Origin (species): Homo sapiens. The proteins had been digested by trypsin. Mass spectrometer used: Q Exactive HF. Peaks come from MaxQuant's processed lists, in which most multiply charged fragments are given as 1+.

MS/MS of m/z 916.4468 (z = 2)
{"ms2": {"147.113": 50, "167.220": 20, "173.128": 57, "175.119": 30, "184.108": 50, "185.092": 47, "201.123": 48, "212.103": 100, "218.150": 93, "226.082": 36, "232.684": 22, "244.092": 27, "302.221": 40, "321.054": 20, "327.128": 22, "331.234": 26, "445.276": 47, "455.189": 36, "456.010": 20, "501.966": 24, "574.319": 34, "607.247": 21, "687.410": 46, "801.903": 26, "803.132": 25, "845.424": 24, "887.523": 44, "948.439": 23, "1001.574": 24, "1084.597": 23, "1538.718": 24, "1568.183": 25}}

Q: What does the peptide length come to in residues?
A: Residues: 16.

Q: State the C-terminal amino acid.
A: Lysine, i.e. K.

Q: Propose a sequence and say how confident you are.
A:
1. QTPNNEM[Oxidation]NSLLENIAK: secure, 99%

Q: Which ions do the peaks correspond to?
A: 147.113 y(1), 218.150 y(2), 331.234 y(3), 445.276 y(4), 574.319 y(5), 687.410 y(6), 887.523 y(8), 1001.574 y(9), 801.903 y(14)(2+), 201.123 y(2)-17, 1084.597 y(10)-64, 212.103 b(2)-18, 226.082 int NE-18, 244.092 int NE, 455.189 int PNNE

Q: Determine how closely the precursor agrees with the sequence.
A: From the calculated m/z, 916.4464, an error of +0.5 ppm follows.

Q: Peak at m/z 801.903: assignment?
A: The ion observed at m/z 801.903 is y(14)(2+). It represents the last 14 residues (PNNEMNSLLENIAK), charge 2+.

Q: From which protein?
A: Mediator of RNA polymerase II transcription subunit 12 (MED12, Q93074), residues 1369 to 1384.